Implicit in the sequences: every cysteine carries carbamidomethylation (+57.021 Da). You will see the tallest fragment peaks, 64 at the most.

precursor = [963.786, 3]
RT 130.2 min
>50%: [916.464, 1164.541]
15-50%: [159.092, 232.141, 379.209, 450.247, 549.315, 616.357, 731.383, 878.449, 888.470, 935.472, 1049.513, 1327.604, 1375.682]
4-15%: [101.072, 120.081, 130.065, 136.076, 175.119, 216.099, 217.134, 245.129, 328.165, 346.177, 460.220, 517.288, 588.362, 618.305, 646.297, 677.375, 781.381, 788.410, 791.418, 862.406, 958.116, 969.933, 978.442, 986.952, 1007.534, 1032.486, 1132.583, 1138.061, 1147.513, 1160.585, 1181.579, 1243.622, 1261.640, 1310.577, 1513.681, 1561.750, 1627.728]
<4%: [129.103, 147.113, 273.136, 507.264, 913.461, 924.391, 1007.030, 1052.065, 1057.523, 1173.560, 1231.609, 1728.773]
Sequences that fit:
1. FRNVVDGQPFTNWYDNGSNQVAFGR at M+1 (fairly confident)
Theoretical neutral mass: 2887.3426 Da; Bond coverage: 21 of 24; Neutral mass: 2888.336 Da (M+1 peak); Stretches of unproven order: F1-V4
Peak annotations:
* 175.119 = y1
* 232.141 = y2
* 379.209 = y3
* 450.247 = y4
* 549.315 = y5
* 677.375 = y6
* 791.418 = y7
* 878.449 = y8
* 935.472 = y9
* 1049.513 = y10
* 1164.541 = y11
* 1327.604 = y12
* 1513.681 = y13
* 1627.728 = y14
* 1728.773 = y15
* 986.952 = y17++
* 517.288 = b4
* 616.357 = b5
* 731.383 = b6
* 788.410 = b7
* 916.464 = b8
* 507.264 = b9++
* 1160.585 = b10
* 1261.640 = b11
* 1375.682 = b12
* 1561.750 = b13
* 781.381 = b13++
* 1032.486 = y10-NH3
* 1147.513 = y11-NH3
* 1310.577 = y12-NH3
* 978.442 = y17-NH3++
* 1243.622 = b11-H2O
* 588.362 = a5
* 888.470 = a8
* 216.099 = internal TN
* 217.134 = internal PF-CO
* 245.129 = internal PF
* 328.165 = internal PFT-H2O
* 346.177 = internal PFT
* 460.220 = internal PFTN
* 646.297 = internal PFTNW
* 101.072 = immonium Q
* 120.081 = immonium F
* 136.076 = immonium Y
* 159.092 = immonium W

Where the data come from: The sample analysed here came from Homo sapiens. The sample: material: stimulated saliva; extract: LysC and trypsin digest; method: nano-LC C18 reversed phase, Q Exactive HF, top12 DDA HCD. For these spectra the fragmentation method was HCD.